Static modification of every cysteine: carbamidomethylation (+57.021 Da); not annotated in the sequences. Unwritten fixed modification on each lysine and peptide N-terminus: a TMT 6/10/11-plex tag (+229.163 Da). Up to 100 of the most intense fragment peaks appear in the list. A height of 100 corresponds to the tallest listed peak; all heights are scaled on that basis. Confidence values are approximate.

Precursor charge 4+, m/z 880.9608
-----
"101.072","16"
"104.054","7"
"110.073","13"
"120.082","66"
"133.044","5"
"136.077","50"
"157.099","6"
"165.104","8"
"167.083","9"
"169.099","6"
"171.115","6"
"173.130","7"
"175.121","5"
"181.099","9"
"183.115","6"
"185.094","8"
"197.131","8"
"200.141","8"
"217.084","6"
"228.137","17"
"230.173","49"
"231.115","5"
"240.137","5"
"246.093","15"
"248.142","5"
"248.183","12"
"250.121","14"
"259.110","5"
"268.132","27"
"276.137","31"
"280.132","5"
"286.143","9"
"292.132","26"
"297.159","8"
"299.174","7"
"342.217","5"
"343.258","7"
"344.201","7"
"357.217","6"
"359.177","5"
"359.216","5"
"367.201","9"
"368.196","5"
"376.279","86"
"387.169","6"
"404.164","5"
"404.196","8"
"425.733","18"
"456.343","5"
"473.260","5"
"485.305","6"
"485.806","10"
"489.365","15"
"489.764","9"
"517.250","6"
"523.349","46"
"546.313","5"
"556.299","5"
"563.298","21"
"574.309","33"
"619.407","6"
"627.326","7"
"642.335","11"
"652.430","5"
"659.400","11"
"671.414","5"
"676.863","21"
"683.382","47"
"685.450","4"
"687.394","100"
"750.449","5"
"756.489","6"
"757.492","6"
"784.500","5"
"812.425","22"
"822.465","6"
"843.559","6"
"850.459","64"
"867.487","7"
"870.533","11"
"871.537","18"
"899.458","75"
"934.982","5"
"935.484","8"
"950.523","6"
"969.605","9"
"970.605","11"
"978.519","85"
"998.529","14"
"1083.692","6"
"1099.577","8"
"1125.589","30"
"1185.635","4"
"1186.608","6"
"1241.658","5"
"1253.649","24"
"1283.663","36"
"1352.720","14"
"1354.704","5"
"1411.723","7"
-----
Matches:
#1 ENTLYQFQVSAMNIAGLGAPSTVSECFK: 0.90
Mods: only the fixed ones
Precursor mass error: +10.1 ppm
Intensity explained: 74%
Bond coverage: 20 of 27
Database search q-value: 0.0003
Measured neutral mass: 3519.814 Da
Fragment assignments:
- y1, 376.28
- y2, 523.35
- y3, 683.38
- y4, 812.43
- y5, 899.46
- y6, 998.53
- y7, 1099.58
- y8, 1186.61
- y9, 1283.66
- y9 2+, 642.34
- y10, 1354.70
- y11, 1411.72
- b1, 359.22
- b2, 473.26
- b3, 574.31
- b4, 687.39
- b5, 850.46
- b6, 978.52
- b7, 1125.59
- b8, 1253.65
- b9, 1352.72
- b3-H2O, 556.30
- a3, 546.31
- a4, 659.40
- a5, 822.47
- a6, 950.52
- int. PS-CO, 157.10
- int. PS-H2O, 167.08
- int. AP, 169.10
- int. GL, 171.12
- int. PS, 185.09
- int. QV-CO, 200.14
- int. SE, 217.08
- int. QV, 228.14
- int. MN, 246.09
- int. QF-CO, 248.14
- int. PST-H2O, 268.13
- int. QF, 276.14
- int. PST, 286.14
- int. YQ, 292.13
- int. NIA, 299.17
- int. MNI, 359.18
- int. SAMN, 404.16
- int. QFQ, 404.20
- imm Q, 101.07
- imm M, 104.05
- imm F, 120.08
- imm C(cam), 133.04
- imm Y, 136.08
- cleaved tag, 230.17

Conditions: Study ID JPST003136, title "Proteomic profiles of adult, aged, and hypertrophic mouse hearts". Species of origin: Mus musculus. Left ventricles homogenized and sonicated, trypsin digested, TMT 10-plex labelled, high-pH reversed-phase fractionated; nanoLC on Easy-nLC, 120 min gradient, Q-Exactive HF DDA top 15. Conditions of this sample: strain: C57BL/6J; material: heart left ventricle. Digested with trypsin. The peptide ions were fragmented by HCD.